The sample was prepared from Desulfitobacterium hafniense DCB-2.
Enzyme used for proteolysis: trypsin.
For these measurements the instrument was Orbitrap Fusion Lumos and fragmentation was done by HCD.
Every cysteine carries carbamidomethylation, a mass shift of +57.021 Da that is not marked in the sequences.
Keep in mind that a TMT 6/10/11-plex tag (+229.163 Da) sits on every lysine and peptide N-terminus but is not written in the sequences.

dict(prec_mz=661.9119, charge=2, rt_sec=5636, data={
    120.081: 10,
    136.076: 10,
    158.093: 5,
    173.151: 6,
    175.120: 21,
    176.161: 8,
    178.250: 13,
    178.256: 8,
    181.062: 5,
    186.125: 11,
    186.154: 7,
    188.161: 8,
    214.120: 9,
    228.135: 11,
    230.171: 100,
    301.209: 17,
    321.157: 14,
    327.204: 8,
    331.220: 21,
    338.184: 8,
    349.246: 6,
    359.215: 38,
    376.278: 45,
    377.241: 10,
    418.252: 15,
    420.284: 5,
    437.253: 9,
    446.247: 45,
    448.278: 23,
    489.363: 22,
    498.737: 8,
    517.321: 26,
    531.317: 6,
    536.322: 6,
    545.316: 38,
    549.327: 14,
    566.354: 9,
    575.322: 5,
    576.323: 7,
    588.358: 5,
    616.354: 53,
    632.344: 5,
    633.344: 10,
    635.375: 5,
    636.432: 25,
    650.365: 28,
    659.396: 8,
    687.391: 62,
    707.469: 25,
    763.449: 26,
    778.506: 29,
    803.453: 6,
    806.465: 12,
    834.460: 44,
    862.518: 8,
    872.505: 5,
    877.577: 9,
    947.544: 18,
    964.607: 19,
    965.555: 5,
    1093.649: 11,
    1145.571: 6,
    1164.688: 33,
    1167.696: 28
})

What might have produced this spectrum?
ESVAAFLK - 99%

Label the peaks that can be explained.
imm(F) at 120.081, intact tag at 230.171, a1 at 331.220, b1 at 359.215, y1 at 376.278, a2 at 418.252, b2 at 446.247, y2 at 489.363, a3 at 517.321, b3 at 545.316, a4 at 588.358, b4 at 616.354, y3 at 636.432, a5 at 659.396, b5 at 687.391, y4 at 707.469, y5 at 778.506, a6 at 806.465, b6 at 834.460, y6 at 877.577, b7 at 947.544, y7 at 964.607